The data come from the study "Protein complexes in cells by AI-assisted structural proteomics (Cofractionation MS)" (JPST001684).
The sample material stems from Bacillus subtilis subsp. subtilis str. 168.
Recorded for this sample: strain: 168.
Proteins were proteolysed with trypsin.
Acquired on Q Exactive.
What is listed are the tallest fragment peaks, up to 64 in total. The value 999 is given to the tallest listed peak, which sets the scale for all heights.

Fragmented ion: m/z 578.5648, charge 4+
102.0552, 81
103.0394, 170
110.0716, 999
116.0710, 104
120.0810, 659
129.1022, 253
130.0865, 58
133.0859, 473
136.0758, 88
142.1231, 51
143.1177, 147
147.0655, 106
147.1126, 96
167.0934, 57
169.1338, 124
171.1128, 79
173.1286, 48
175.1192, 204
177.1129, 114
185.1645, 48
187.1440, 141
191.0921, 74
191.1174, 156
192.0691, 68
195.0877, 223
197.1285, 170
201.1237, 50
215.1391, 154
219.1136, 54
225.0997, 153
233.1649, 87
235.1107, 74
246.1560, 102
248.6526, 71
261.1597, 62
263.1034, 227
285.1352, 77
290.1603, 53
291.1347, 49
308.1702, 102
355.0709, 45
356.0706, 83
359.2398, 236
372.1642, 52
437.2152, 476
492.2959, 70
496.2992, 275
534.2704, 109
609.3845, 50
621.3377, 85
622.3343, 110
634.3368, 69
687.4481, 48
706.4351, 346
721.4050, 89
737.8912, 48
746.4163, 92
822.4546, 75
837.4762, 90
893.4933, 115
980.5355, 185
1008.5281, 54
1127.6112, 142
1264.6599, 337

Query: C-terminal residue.
Arginine, i.e. R.

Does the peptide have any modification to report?
Yes, list methylation on E13.

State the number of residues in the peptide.
The peptide is 20 residues long.

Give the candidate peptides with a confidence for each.
#1 HGIEPVITLSHFE[Methyl]MPLHLAR [90%]

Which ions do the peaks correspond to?
102.06,imm(E)
110.07,imm(H)
120.08,imm(F)
143.12,internal GI-28
167.09,a2
169.13,internal PV-28
171.11,internal GI
173.13,internal LS-28
175.12,y1
187.14,internal IT-28
195.09,b2
197.13,internal PV
201.12,internal LS
215.14,internal IT
219.11,b4(2+)
225.10,internal SH
246.16,y2
248.65,y4(2+)
285.14,internal HF
290.16,b3-18
291.13,internal FE[Methyl]
308.17,b3
359.24,y3
372.16,internal SHF
437.22,b4
496.30,y4
534.27,b5
609.38,y5
706.44,y6
737.89,b13(2+)
746.42,b7
837.48,y7
980.54,y8
1127.61,y9
1264.66,y10